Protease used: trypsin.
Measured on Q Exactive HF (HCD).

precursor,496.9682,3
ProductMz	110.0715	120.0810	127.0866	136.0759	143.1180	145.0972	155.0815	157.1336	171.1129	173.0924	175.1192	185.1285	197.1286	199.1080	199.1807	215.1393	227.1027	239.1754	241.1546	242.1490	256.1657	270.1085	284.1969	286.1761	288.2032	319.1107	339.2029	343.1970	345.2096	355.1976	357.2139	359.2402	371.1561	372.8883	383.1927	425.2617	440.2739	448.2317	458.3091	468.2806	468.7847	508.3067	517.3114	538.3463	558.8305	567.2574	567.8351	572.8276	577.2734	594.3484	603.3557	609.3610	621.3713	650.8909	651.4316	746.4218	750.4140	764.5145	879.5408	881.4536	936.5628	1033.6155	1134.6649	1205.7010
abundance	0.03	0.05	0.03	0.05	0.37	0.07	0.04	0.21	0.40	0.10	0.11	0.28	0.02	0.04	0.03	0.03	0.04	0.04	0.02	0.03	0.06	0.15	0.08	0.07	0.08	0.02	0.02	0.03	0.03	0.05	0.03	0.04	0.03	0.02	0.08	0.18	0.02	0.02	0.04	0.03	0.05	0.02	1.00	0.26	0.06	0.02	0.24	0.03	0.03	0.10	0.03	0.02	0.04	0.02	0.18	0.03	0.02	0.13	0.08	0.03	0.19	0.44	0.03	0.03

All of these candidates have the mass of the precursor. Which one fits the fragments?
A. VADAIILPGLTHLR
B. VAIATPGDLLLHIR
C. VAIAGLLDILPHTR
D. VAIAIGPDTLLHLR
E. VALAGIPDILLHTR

B, peptide VAIATPGDLLLHIR. b and y ions matched to peaks: 4 for A, 18 for B, 7 for C, 11 for D and 7 for E.

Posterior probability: 0.99
Annotation:
| m/z | ion |
|---|---|
| 517.3114 | y9^2 |
| 1033.6155 | y9 |
| 171.1129 | b2 |
| 143.1180 | a2 |
| 185.1285 | internal AI |
| 538.3463 | y4 |
| 567.8351 | y10^2 |
| 157.1336 | internal AI-28 |
| 936.5628 | y8 |
| 425.2617 | y3 |
| 651.4316 | y5 |
| 270.1085 | internal PGD |
| 764.5145 | y6 |
| 175.1192 | y1 |
| 173.0924 | internal AT |
| 594.3484 | y11-18^2 |
| 879.5408 | y7 |
| 284.1969 | b3 |
| 288.2032 | y2 |
| 383.1927 | internal PGDL |
| 145.0972 | internal AT-28 |
| 286.1761 | internal IAT |
| 256.1657 | internal AIA |
| 558.8305 | y10-18^2 |
| 468.7847 | y8^2 |
| 199.1080 | internal TP |
| 155.0815 | internal PG |
| 110.0715 | Imm-H |
| 1205.7010 | y11 |
| 1134.6649 | y10 |
| 127.0866 | internal PG-28 |
| 603.3557 | y11^2 |
| 357.2139 | internal AIAT |
| 371.1561 | internal TPGD |
| 508.3067 | y9-18^2 |
| 609.3610 | internal PGDLLL |
| 650.8909 | y12-18^2 |
| 440.2739 | y7^2 |